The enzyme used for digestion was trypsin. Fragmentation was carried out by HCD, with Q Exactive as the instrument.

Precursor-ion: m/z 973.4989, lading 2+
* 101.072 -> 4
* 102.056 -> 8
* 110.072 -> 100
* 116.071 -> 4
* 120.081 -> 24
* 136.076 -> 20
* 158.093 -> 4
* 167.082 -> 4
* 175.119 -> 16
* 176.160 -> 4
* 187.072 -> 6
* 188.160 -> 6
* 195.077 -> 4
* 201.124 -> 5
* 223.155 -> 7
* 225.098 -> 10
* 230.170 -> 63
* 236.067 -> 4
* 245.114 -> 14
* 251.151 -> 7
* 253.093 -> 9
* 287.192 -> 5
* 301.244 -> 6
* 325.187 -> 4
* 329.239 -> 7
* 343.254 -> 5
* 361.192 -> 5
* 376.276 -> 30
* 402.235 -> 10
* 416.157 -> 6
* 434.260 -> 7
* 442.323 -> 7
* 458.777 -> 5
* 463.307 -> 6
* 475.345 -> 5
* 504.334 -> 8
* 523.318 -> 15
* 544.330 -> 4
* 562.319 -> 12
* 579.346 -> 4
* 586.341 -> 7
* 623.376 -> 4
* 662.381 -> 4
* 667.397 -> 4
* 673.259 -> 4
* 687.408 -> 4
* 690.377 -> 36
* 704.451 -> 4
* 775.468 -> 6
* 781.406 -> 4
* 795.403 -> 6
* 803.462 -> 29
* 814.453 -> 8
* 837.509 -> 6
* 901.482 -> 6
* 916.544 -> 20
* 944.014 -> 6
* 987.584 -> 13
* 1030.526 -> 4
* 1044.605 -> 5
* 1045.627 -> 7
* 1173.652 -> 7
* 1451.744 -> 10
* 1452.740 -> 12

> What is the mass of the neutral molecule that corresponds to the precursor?
A neutral mass of 1944.983 Da follows from (m/z − 1.00728) × 2.

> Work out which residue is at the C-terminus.
E, that is, glutamate.

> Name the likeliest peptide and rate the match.
1) [TMT6plex]-GFQQILAGEYDHLPE 0.99

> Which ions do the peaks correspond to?
imm(Q)	101.07
imm(E)	102.06
imm(H)	110.07
imm(F)	120.08
imm(Y)	136.08
internal GE	187.07
internal HL-CO	223.16
internal DH-CO	225.10
cleaved tag	230.17
y2	245.11
internal HL	251.15
internal DH	253.09
b1	287.19
internal YDH	416.16
b2	434.26
b3	562.32
a4	662.38
b4	690.38
a5	775.47
b5	803.46
b6	916.54
b7	987.58
b8	1044.61
b9	1173.65
b11	1451.74
b11 13C	1452.74

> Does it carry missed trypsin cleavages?
The peptide contains none.